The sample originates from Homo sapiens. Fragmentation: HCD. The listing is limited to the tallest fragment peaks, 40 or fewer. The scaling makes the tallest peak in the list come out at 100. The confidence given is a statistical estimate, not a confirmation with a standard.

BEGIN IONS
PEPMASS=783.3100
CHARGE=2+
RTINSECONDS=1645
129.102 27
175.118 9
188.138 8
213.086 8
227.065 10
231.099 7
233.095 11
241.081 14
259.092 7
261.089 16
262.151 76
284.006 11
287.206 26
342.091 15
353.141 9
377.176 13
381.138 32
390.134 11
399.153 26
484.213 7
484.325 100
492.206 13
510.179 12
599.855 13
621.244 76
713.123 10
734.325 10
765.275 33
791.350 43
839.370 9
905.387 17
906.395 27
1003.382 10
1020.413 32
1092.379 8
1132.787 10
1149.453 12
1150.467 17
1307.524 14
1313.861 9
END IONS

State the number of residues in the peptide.
Its length is 14 residues.

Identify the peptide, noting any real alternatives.
EEGTEDNGLEDDSR
Match confidence: very strong
Close rivals: none

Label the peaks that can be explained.
262.151 y2, 621.244 y5, 791.350 y7, 1020.413 y9, 399.153 b4-18, 1150.467 y10+i, 905.387 y8, 241.081 b2-18, 1307.524 y12, 377.176 y3, 492.206 y4, 1149.453 y10, 1003.382 y9-17, 734.325 y6, 175.118 y1, 231.099 a2, 259.092 b2

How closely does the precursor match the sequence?
The calculated m/z comes out at 783.3135, for an error of -4.5 ppm.